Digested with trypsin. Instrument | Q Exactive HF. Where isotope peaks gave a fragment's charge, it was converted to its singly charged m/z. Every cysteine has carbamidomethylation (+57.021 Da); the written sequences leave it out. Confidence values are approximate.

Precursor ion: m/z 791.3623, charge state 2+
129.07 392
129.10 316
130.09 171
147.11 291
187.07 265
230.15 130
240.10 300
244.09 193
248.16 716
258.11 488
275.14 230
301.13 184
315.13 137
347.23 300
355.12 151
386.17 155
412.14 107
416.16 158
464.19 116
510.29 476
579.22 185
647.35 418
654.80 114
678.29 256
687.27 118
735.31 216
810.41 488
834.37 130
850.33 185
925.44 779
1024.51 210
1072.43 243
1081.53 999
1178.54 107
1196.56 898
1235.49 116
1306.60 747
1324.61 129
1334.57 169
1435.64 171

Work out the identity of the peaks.
y1 +K = 147.11 | y2 +T = 248.16 | y3 +V = 347.23 | y4 +Y = 510.29 | y5 +H = 647.35 | y6 +Y = 810.41 | y7 +D = 925.44 | y8 +V = 1024.51 | y9 +G = 1081.53 | y10 +D = 1196.56 | y11 +Q = 1324.61 | b2 +AG = 129.07 | b3 +E = 258.11 | b4 +Q = 386.17 | b10 = 1072.43 | b11 +Y = 1235.49 | b12 +V = 1334.57 | y1-H2O = 129.10 | y1-NH3 = 130.09 | y2-H2O = 230.15 | y10-H2O = 1178.54 | y11-H2O = 1306.60 | b3-H2O = 240.10 | GE internal = 187.07 | QD internal = 244.09 | YH internal = 301.13 | GEQ internal = 315.13 | DYH internal = 416.16 | YHY internal = 464.19 | DYHY internal = 579.22

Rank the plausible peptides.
{"AGEQDGVDYHYVTK": "confident, 99%"}

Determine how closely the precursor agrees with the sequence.
From the calculated m/z, 791.3626, an error of -0.4 ppm follows.

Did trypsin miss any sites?
No, none.

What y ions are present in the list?
y1, y2, y3, y4, y5, y6, y7, y8, y9, y10 and y11.